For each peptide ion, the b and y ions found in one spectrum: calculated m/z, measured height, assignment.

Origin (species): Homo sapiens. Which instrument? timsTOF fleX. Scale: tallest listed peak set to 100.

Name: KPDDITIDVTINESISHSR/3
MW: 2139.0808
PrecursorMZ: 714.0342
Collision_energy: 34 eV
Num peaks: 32
399.21 33 y(3)
408.20 100 y(7)^2
449.73 50 b(8)^2
456.21 28 b(4)
465.23 48 y(8)^2
486.24 58 y(4)
521.77 58 y(9)^2
549.79 75 b(10)^2
569.29 21 b(5)
572.29 6 y(10)^2
599.33 17 y(5)
621.83 39 y(11)^2
663.35 36 b(12)^2
670.34 44 b(6)
679.34 28 y(12)^2
686.36 53 y(6)
783.42 29 b(7)
786.40 37 y(14)^2
815.40 51 y(7)
898.45 28 b(8)
900.46 21 y(16)^2
929.44 45 y(8)
957.97 54 y(17)^2
997.52 40 b(9)
1006.50 44 y(18)^2
1042.53 24 y(9)
1098.57 26 b(10)
1143.58 47 y(10)
1211.65 12 b(11)
1325.69 26 b(12)
1454.74 30 b(13)
1470.75 7 y(13)

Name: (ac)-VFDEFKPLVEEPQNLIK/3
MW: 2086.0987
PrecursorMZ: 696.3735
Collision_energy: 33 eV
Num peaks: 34
289.15 23 b(2)
356.72 38 y(6)^2
373.28 23 y(3)
404.18 30 b(3)
421.24 42 y(7)^2
485.76 36 y(8)^2
487.32 41 y(4)
509.77 34 b(8)^2
533.22 32 b(4)
535.30 26 y(9)^2
559.30 23 b(9)^2
615.38 18 y(5)
623.82 35 b(10)^2
640.37 39 y(11)^2
680.29 30 b(5)
688.34 40 b(11)^2
704.41 34 y(12)^2
712.44 100 y(6)
777.95 49 y(13)^2
800.90 28 b(13)^2
808.39 29 b(6)
841.48 20 y(7)
842.47 26 y(14)^2
857.92 20 b(14)^2
899.98 62 y(15)^2
970.52 28 y(8)
973.52 57 y(16)^2
1018.52 29 b(8)
1069.59 20 y(9)
1117.59 12 b(9)
1182.67 11 y(10)
1246.64 17 b(10)
1279.73 28 y(11)
1375.68 5 b(11)

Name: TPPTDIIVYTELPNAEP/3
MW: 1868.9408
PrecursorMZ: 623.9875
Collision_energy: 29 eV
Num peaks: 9
527.25 100 y(5)
625.32 38 b(6)
738.40 47 b(7)
837.47 46 b(8)
1000.53 57 b(9)
1033.48 31 y(9)
1101.58 57 b(10)
1230.63 51 b(11)
1343.71 62 b(12)

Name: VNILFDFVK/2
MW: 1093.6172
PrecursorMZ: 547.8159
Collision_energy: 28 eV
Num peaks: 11
214.12 26 b(2)
327.20 17 b(3)
393.25 18 y(3)
440.29 28 b(4)
508.28 39 y(4)
655.34 100 y(5)
768.43 95 y(6)
849.45 20 b(7)
881.51 88 y(7)
948.52 18 b(8)
995.56 32 y(8)

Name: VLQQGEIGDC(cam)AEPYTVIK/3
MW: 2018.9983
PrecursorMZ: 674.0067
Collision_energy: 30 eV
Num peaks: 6
460.31 70 y(4)
469.28 60 b(4)
720.43 61 y(6)
825.45 14 b(8)
849.47 100 y(7)
920.51 57 y(8)

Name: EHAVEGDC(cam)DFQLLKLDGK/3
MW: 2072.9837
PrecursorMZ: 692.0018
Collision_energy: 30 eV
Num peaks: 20
267.11 35 b(2)
319.16 62 y(3)
338.15 70 b(3)
393.76 87 y(7)^2
437.21 73 b(4)
560.34 81 y(5)
566.26 41 b(5)
668.85 77 y(11)^2
673.42 48 y(6)
754.87 68 y(13)^2
786.51 100 y(7)
819.40 68 y(14)^2
878.42 45 b(15)^2
904.45 98 y(16)^2
914.57 12 y(8)
935.94 65 b(16)^2
964.45 46 b(17)^2
1013.36 54 b(9)
1160.43 39 b(10)
1288.49 36 b(11)

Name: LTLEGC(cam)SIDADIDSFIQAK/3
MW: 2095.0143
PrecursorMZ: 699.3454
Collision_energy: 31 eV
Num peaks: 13
346.21 48 y(3)
554.29 86 y(10)^2
606.36 35 y(5)
693.39 99 y(6)
761.35 45 b(7)
808.42 84 y(7)
874.43 65 b(8)
921.50 100 y(8)
989.46 56 b(9)
1036.53 14 y(9)
1060.50 52 b(10)
1107.57 45 y(10)
1175.52 45 b(11)

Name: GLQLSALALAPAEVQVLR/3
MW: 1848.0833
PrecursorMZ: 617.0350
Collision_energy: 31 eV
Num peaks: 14
387.27 32 y(3)
456.27 96 y(8)^2
515.33 37 y(4)
570.32 30 b(6)
614.40 50 y(5)
683.41 39 b(7)
743.44 100 y(6)
754.45 78 b(8)
814.48 78 y(7)
867.53 50 b(9)
911.53 61 y(8)
938.57 26 b(10)
982.57 27 y(9)
1095.65 34 y(10)